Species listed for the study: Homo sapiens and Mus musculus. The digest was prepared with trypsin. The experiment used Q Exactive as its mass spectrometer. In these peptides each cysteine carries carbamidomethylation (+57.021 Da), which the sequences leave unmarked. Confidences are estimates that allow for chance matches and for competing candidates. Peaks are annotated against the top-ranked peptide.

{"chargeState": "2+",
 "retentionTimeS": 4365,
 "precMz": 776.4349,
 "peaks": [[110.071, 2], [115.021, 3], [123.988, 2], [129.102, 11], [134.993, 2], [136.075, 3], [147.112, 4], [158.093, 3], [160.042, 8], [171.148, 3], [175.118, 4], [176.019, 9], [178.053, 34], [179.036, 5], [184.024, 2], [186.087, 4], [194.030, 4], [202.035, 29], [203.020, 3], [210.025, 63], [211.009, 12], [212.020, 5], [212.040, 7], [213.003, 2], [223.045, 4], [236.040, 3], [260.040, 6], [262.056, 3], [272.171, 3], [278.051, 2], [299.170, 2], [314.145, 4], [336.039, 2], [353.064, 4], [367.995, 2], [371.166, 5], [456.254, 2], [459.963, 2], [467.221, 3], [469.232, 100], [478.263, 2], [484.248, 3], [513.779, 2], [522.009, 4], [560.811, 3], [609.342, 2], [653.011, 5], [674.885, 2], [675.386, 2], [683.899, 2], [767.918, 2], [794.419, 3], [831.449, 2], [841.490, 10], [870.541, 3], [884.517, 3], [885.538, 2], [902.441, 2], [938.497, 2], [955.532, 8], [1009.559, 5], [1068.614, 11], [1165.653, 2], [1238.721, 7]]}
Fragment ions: 175.118 is y1; 841.490 is y7; 955.532 is y8; 478.263 is y8²⁺; 1068.614 is y9; 1238.721 is y11; 683.899 is y12²⁺; 186.087 is b2; 314.145 is b3; 371.166 is b4; 484.248 is b5; 938.497 is y8-NH3; 674.885 is y12-H2O²⁺; 675.386 is y12-NH3²⁺; 467.221 is b5-NH3; 158.093 is a2; 456.254 is a5; 767.918 is precursor-NH3²⁺
Proposed peptide: NAQGIINPIEAKQR, 0.99
Explained intensity: 16%
Observed mass: 1550.855 Da
Residues whose order the peaks leave open: N1-A2, P8-Q13